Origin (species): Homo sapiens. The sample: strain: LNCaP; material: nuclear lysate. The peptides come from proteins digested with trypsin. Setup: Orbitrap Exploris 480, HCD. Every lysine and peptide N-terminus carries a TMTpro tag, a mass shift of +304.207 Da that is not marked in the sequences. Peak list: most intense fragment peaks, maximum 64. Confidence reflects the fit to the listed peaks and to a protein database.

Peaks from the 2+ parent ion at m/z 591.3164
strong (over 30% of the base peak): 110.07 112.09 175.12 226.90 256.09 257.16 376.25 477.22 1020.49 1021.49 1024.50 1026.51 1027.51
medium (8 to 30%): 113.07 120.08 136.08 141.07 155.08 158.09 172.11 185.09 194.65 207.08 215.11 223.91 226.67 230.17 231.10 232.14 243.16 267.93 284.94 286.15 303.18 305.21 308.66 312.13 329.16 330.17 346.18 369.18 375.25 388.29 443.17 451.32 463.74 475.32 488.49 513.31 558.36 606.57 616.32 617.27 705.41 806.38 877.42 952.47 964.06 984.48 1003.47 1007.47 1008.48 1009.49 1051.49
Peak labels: 175.12 y1; 232.14 y2; 346.18 y3; 477.22 y4; 806.38 y7; 376.25 b1; 475.32 b2; 705.41 b4; 158.09 y1-NH3; 215.11 y2-NH3; 329.16 y3-NH3; 558.36 b3-H2O; 330.17 internal VTE; 112.09 immonium R-NH3; 305.21 cleaved tag
Proposed peptides: {"AVTEMNGR": "confident"}
Modifications: only the fixed ones
Calculated monoisotopic mass: 1180.6195 Da
Mass error: -1.1 ppm
Bond coverage: 6 of 7
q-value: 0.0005
Measured neutral mass: 1180.618 Da